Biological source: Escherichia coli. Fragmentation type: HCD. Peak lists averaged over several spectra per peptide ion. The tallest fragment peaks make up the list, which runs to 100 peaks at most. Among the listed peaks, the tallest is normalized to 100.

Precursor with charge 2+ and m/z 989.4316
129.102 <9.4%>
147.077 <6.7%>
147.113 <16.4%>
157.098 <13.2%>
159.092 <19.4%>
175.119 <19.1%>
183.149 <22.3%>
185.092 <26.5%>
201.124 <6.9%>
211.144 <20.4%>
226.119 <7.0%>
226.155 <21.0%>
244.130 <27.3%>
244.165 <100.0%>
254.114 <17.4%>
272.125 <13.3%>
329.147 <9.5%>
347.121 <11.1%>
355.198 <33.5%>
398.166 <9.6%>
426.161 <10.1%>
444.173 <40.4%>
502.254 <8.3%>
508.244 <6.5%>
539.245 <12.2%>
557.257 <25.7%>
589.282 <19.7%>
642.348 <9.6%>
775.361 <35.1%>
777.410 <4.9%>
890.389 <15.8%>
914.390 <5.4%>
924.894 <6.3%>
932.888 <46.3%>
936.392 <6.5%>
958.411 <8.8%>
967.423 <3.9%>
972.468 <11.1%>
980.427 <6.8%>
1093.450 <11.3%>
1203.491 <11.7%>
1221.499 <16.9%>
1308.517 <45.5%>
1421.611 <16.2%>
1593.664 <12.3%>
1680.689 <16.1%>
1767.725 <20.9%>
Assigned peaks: 147.113 (y1), 244.165 (y2), 502.254 (y4), 589.282 (y5), 775.361 (y6), 890.389 (y7), 1221.499 (y10), 1308.517 (y11), 1421.611 (y12), 1593.664 (y14), 1680.689 (y15), 1767.725 (y16), 932.888 (y17 2+), 211.144 (b2), 557.257 (b6), 1203.491 (b12), 129.102 (y1-H2O), 226.155 (y2-H2O), 355.198 (y3-H2O), 539.245 (b6-H2O), 183.149 (a2), 980.427 (prec-H2O 2+), 157.098 (internal PS-CO), 185.092 (internal PS), 201.124 (internal LS), 254.114 (internal PSS-H2O), 272.125 (internal PSS), 329.147 (internal PSSG), 347.121 (internal SSGD), 444.173 (internal PSSGD), 159.092 (imm W)
Match: IPSSGDLSESDDWSEEPK
Match probability: 99%
Modifications: none; Molecular formula: C83H124N20O36; Intensity explained: 82%; Bond coverage: 13 of 17; From protein: DNA gyrase inhibitor YacG (yacG, P0A8H8)